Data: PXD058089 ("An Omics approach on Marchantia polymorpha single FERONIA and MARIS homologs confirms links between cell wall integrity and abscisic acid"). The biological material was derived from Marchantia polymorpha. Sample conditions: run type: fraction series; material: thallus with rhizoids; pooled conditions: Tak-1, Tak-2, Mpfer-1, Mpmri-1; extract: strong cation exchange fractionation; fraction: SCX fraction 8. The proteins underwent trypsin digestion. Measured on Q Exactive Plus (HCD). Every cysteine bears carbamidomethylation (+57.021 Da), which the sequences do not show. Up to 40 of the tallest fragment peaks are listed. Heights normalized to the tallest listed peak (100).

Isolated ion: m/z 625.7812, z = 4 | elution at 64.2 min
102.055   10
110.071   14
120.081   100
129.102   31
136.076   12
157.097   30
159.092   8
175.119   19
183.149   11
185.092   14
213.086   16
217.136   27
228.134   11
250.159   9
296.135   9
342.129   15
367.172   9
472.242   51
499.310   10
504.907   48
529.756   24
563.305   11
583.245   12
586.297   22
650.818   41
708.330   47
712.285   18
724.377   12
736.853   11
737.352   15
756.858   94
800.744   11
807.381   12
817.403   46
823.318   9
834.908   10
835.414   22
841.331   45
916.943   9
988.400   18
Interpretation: ASHATDEEFPDEIDTPMDRPAR
ID confidence: secure, 99%
Calculated mass: 2499.0972 Da | From protein: Bms1-type G domain-containing protein (AXG93_1502s1430, A0A176WEM2) | Position in protein: 496-517 | Protein's organism: Marchantia polymorpha | Measured neutral mass: 2499.096 Da
Labelled peaks: y(1) at 175.119 | y(4) at 499.310 | y(4)^2 at 250.159 | y(8)^2 at 472.242 | y(9)^2 at 529.756 | y(10)^2 at 586.297 | y(11)^2 at 650.818 | y(12)^2 at 708.330 | y(13)^2 at 756.858 | y(13)^3 at 504.907 | b(3) at 296.135 | b(4) at 367.172 | b(6) at 583.245 | b(7) at 712.285 | b(8) at 841.331 | b(9) at 988.400 | b(8)-H2O at 823.318 | internal PD-CO at 185.092 | internal PD at 213.086 | internal PDE at 342.129 | imm E at 102.055 | imm H at 110.071 | imm F at 120.081